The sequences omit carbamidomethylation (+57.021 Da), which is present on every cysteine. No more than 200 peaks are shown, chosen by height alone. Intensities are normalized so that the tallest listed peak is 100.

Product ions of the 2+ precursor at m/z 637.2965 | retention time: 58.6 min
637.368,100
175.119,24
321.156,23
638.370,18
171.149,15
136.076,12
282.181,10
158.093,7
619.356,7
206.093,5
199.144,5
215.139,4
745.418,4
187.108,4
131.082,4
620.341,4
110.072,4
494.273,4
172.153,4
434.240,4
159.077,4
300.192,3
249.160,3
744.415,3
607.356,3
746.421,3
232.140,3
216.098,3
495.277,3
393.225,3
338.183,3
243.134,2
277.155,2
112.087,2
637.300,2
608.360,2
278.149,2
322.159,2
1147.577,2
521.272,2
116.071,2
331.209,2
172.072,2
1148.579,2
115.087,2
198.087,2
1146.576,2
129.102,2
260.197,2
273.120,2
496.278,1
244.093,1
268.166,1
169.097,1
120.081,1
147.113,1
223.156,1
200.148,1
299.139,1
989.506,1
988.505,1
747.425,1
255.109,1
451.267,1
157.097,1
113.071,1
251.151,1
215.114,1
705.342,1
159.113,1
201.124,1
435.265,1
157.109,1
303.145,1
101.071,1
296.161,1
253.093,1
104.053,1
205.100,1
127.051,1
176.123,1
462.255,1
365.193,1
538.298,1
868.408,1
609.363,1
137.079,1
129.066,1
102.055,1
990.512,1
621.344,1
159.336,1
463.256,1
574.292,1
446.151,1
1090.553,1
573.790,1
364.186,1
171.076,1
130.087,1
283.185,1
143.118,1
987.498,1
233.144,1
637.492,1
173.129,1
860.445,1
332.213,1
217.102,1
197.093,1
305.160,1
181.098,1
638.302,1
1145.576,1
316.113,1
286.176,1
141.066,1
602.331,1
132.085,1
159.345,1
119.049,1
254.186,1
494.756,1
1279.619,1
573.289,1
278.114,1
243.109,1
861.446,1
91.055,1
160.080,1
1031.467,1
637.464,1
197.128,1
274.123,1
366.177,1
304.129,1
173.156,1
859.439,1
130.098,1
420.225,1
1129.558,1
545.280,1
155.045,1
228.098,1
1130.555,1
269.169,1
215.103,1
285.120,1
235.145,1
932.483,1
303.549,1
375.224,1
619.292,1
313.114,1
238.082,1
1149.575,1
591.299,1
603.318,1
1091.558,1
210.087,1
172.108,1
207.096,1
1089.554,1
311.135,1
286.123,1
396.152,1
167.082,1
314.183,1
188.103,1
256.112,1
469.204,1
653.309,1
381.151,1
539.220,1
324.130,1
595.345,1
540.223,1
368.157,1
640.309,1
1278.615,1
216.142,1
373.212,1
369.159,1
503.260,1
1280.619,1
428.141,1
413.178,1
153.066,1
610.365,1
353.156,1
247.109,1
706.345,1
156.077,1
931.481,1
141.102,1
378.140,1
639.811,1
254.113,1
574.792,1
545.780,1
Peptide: LEYYNESDLK (leaning, 70%)
Observed mass: 1272.578 Da
Peak identities: immonium Y 136.08; a2 215.14; b2 243.13; p²⁺ 637.30; y1-H2O 129.10; y2 260.20; y1 147.11; y6 705.34; y4 462.26; y7 868.41; immonium Y iso1 137.08; immonium E 102.06; y1-NH3 130.09; y5-H2O 573.29; y8 1031.47; y3 375.22; y5 591.30; a2 iso1 216.14; y6 iso1 706.35

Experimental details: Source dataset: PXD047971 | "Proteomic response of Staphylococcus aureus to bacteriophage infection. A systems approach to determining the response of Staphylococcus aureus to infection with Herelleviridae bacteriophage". Taxonomy: Staphylococcus aureus. The sample: strain: SA191REV (sequence type 239); material: cells; medium: LB. Protein cleavage by trypsin. Spectra from Q Exactive HF.